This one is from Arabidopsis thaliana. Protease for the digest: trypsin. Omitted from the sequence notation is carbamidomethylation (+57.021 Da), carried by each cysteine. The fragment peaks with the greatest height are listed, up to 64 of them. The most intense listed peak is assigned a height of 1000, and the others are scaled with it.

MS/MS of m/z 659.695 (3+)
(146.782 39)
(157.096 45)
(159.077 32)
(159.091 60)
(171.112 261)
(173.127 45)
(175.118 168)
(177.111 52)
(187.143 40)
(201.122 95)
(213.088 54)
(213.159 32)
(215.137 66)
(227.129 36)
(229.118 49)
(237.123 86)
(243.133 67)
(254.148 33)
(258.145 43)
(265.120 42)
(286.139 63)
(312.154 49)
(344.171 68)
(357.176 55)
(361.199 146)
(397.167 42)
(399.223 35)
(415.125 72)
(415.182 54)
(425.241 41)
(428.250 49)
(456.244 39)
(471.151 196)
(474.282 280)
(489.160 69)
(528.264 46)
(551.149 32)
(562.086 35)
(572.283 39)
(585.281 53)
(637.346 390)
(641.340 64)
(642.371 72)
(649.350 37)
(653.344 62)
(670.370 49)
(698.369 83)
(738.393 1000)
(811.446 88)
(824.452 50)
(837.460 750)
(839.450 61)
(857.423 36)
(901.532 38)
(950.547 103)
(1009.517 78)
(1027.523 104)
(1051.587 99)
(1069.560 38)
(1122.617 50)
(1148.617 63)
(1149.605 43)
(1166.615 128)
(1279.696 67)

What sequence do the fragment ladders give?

The precursor ion (m/z 659.695, charge 3+) has a neutral mass of 1976.063 Da.

y ions in order from the C-terminus, measured from water plus a proton (19.018):
y1 175.118: +156.100 = R
y2 361.199: +186.081 = W
y3 474.282: +113.083 = L/I
y4 637.346: +163.064 = Y
y5 738.393: +101.047 = T
y6 837.460: +99.067 = V
y7 950.547: +113.087 = L/I
y8 1051.587: +101.040 = T
y9 1166.615: +115.028 = D
y10 1279.696: +113.081 = L/I
Intact peptide (MH+) less the final y ion: 697.37 = residues not identified by this step

From a start of one proton (1.007), the b ions read from the N-terminal end:
b2 171.112: +170.105 = a gap that could be A + V, or G + L/I
b? 357.176: +186.064 = a gap that could be W, or A + D, or E + G
b? 456.244: +99.068 = V
b? 585.281: +129.037 = E
b? 698.369: +113.088 = L/I
b? 811.446: +113.077 = L/I
b? 1027.523: +216.077 = a gap that could be D + T, or E + S

Reading, N- to C-terminus: [170.105 Da][186.064 Da]VELLDTLVTYLWR (unresolved stretches are given as masses). Leu and Ile weigh the same, so both are written L.

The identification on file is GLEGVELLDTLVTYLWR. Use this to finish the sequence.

GL weighs 170.106, for the gap of 170.105.
EG weighs 186.064, for the gap of 186.064.
Total: 1976.062 Da calculated, 1976.063 Da from the precursor.

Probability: 99%
Fragment matches:
157.10  int. GV
159.09  imm W
171.11  b2
173.13  int. VT-CO
175.12  y1
187.14  int. TL-CO
201.12  int. VT
213.16  int. LV
215.14  int. TL
229.12  int. VE
243.13  int. LE
286.14  int. EGV
344.17  y2-NH3
357.18  b4
361.20  y2
399.22  int. LEGV
415.18  int. EGVE
428.25  a5
456.24  b5
474.28  y3
585.28  b6
637.35  y4
670.37  a7
698.37  b7
738.39  y5
811.45  b8
837.46  y6
839.45  y14++
950.55  y7
1009.52  b10-H2O
1027.52  b10
1051.59  y8
1122.62  b11-H2O
1148.62  y9-H2O
1149.61  y9-NH3
1166.62  y9
1279.70  y10